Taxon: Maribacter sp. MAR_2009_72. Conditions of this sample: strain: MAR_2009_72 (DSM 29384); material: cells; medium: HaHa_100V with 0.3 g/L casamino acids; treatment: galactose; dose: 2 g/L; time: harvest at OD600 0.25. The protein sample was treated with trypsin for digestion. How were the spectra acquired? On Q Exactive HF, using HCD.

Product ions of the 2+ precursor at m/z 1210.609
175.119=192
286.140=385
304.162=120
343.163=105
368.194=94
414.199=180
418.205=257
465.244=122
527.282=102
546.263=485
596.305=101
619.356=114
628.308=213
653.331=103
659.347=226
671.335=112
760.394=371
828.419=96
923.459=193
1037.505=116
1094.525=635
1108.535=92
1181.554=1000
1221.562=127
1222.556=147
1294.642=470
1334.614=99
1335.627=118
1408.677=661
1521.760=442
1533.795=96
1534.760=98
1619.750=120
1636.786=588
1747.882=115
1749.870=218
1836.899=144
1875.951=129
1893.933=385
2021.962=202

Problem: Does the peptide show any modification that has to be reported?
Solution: No, none to report.

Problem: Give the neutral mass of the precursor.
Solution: 2419.203 Da = 2 × (m/z − 1.00728).

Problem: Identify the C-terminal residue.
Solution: It is arginine (R).

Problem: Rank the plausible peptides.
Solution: GIDLGAGSLDLNLSGNYTIQNER
P(correct): 99%
Competing matches: none found

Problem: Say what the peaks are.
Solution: 175.119 y1 | 286.140 b3 | 304.162 y2 | 343.163 internal DLN | 418.205 y3 | 527.282 b6 | 546.263 y4 | 653.331 b8-H2O | 659.347 y5 | 671.335 b8 | 760.394 y6 | 923.459 y7 | 1037.505 y8 | 1094.525 y9 | 1181.554 y10 | 1294.642 y11 | 1408.677 y12 | 1521.760 y13 | 1619.750 y14-NH3 | 1636.786 y14 | 1749.870 y15 | 1836.899 y16 | 1893.933 y17

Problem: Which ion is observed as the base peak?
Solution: Ion y10 is the peak at m/z 1181.554: the last 10 residues (SGNYTIQNER), charge 1+.